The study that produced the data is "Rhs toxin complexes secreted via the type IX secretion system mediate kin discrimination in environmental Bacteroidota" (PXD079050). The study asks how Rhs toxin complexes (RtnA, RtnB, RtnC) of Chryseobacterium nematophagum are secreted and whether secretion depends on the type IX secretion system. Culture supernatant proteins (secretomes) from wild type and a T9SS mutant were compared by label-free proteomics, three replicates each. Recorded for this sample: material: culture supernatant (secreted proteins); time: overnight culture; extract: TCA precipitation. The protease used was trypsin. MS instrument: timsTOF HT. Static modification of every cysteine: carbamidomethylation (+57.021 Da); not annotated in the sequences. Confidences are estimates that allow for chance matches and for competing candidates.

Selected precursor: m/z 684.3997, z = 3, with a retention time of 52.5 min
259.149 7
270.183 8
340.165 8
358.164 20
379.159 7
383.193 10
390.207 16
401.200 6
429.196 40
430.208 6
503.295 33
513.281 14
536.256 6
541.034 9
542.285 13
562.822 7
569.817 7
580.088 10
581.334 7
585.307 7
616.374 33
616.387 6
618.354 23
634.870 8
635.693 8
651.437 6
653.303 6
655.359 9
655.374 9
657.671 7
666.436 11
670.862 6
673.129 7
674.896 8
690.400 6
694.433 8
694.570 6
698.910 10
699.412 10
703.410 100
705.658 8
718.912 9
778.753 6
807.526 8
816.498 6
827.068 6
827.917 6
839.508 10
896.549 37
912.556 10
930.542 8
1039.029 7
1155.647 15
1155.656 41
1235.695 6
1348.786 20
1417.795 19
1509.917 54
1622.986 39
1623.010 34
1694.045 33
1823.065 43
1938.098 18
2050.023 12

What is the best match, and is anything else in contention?
LDEALIKIPQNISIITNR
Match probability: 0.99
Also possible: none

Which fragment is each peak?
390.207 (y3 +TNR), 503.295 (y4 +I), 616.374 (y5 +I), 703.410 (y6 +S), 816.498 (y7 +I), 930.542 (y8 +N), 1155.647 (y10 +PQ), 634.870 (y11^2 +I), 698.910 (y12^2 +K), 1509.917 (y13 +I), 1622.986 (y14 +L), 1694.045 (y15 +A), 1823.065 (y16 +E), 1938.098 (y17 +D), 358.164 (b3 +LDE), 429.196 (b4 +A), 542.285 (b5 +L), 655.359 (b6 +I), 896.549 (b8 +KI), 1235.695 (b11 +PQN), 618.354 (b11^2), 1348.786 (b12 +I), 674.896 (b12^2), 569.817 (y10-NH3^2), 690.400 (y12-NH3^2), 1417.795 (b13-H2O), 699.412 (y12^2 M+1)

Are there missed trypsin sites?
The enzyme failed to cut after K7, giving a count of 1.

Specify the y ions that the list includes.
y3, y4, y5, y6, y7, y8, y10, y11, y12, y13, y14, y15, y16 and y17.

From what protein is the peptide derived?
TonB-dependent siderophore receptor (D1631_03810, A0A3M7TFY0), residues 53 to 70; it is shared, with other genes numbering 1.

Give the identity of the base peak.
That peak, m/z 703.410, is y6: the last 6 residues (SIITNR), charge 1+.